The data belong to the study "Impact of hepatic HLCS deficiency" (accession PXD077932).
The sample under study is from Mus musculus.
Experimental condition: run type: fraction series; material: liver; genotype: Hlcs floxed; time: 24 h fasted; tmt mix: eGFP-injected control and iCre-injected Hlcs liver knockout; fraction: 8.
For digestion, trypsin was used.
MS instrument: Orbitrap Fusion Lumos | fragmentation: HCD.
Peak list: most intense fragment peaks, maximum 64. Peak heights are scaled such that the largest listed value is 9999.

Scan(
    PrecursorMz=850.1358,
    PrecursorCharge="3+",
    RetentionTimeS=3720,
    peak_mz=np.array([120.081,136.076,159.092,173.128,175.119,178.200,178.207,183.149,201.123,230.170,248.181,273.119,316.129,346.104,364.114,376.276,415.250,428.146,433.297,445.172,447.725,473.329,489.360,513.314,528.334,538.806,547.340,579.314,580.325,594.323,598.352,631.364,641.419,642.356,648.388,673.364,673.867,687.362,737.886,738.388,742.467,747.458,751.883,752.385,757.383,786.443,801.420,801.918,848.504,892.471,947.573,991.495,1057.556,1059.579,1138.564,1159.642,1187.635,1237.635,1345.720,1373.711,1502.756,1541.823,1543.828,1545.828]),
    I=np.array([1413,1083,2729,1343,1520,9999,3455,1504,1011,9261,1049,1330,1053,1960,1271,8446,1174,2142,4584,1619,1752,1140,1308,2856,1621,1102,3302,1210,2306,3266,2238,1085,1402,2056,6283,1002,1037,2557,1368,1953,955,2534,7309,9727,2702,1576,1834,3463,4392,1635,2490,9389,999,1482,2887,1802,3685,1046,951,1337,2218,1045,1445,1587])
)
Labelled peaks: 376.276: y1 +K(+229.16), 433.297: y2 +G, 547.340: y3 +N, 648.388: y4 +T, 747.458: y5 +V, 848.504: y6 +T, 947.573: y7 +V, 598.352: b3 +(+229.16)-RPD, 1059.579: b8, 1187.635: b9 +Q, 594.323: b9 2+, 1373.711: b10 +W, 687.362: b10 2+, 1502.756: b11 +E, 751.883: b11 2+, 801.420: b12 2+ +V, 631.364: y4-NH3, 892.471: b14-H2O 2+, 1159.642: a9, 1345.720: a10, 273.119: internal SGQ, 120.081: Imm-F, 159.092: Imm-W, 230.170: cleaved tag, 752.385: b11 2+ isotope, 801.918: b12 2+ isotope
What it could be:
- (+229.16)-RPDFAVSGQWEVVTVTNGK(+229.16)	99%
Precursor error: +0.2 ppm
Matched intensity: 55%
Bonds covered: 12 of 18
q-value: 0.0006
Measured neutral mass: 2547.386 Da